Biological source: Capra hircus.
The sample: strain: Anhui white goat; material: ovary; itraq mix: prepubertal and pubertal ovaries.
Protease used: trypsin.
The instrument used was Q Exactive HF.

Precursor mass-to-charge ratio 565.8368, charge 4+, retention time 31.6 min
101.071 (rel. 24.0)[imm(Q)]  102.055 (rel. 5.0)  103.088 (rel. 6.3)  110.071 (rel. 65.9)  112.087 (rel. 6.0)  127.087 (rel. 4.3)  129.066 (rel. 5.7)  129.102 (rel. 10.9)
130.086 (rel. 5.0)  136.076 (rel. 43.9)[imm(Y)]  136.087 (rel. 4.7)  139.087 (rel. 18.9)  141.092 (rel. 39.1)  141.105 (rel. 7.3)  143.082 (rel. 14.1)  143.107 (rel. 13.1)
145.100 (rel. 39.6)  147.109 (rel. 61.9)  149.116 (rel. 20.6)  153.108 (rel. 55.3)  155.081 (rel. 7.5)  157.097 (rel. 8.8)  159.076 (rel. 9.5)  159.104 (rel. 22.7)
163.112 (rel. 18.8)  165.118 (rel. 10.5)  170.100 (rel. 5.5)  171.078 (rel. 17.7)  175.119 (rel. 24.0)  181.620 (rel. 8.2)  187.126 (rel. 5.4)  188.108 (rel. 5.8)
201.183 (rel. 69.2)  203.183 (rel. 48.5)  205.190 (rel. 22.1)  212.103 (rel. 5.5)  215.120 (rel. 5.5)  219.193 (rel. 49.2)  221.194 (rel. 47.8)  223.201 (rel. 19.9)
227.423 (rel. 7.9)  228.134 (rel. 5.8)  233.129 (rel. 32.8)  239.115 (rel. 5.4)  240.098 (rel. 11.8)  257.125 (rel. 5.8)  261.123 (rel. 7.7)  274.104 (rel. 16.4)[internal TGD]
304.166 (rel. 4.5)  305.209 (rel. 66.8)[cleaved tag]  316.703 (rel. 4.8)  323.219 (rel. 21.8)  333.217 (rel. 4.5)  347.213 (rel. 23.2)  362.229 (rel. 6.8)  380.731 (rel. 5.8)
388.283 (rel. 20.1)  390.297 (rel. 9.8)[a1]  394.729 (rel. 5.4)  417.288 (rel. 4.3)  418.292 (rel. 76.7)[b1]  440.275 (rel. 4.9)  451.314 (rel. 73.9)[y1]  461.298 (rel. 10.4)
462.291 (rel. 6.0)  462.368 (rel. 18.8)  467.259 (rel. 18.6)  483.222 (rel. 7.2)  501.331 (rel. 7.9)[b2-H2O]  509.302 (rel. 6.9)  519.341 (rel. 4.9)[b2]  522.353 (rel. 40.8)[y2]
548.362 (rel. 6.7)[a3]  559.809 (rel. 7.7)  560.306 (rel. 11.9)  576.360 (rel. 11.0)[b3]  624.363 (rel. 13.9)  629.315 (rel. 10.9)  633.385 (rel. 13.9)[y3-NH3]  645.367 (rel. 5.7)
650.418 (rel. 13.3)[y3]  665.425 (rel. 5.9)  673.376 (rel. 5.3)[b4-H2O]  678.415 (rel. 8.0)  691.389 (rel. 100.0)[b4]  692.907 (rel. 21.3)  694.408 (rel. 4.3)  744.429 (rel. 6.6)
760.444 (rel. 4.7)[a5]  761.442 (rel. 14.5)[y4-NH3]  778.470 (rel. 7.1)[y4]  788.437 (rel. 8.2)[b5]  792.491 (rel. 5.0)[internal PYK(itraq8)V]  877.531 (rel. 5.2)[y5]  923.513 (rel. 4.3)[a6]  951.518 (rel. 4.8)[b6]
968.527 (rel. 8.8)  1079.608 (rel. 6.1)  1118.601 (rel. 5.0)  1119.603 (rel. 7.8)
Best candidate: (itraq8)-ITGDPYK(itraq8)VQQAK(itraq8)
ID confidence: high
Mods: an iTRAQ 8-plex tag on the N-terminus, an iTRAQ 8-plex tag on K7 and an iTRAQ 8-plex tag on K12
Formula: C81[13C]21H170N25[15N]3O28
Theoretical neutral mass: 2259.3355 Da
Intensity explained: 33%
Backbone bonds with an ion: 11 of 11
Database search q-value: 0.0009
Precursor neutral mass: 2259.318 Da
Residues whose order the peaks leave open: none